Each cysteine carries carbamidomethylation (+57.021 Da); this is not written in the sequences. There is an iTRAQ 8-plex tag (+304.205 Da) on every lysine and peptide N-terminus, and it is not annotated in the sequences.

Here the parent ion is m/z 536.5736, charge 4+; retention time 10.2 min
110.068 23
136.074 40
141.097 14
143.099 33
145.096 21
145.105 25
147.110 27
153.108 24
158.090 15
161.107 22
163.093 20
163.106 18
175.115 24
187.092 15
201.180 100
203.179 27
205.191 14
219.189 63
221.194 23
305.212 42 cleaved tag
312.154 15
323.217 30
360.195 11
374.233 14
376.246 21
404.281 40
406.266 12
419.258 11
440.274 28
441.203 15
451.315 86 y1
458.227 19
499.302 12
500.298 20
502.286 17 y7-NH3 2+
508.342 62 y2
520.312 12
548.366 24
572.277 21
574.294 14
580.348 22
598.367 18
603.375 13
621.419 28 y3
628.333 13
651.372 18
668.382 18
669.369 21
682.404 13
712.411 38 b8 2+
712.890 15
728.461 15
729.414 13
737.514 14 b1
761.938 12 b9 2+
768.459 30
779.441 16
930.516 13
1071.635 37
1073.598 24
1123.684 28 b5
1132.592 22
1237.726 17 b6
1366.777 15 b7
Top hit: KGTLDNEGVIGK (prob. 99%)
PTMs: only the fixed ones | Bond coverage: 8 of 11 | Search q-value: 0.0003 | Precursor neutral mass: 2142.265 Da | Stretches of unproven order: G2-D5

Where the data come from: The sample analysed here came from Arachis hypogaea. The sample: run type: fraction series; material: shell; extract: high-pH reversed-phase peptide fraction; itraq channels: mixed treatment conditions. Protein cleavage by trypsin. Mass spectrometer used: TripleTOF 5600.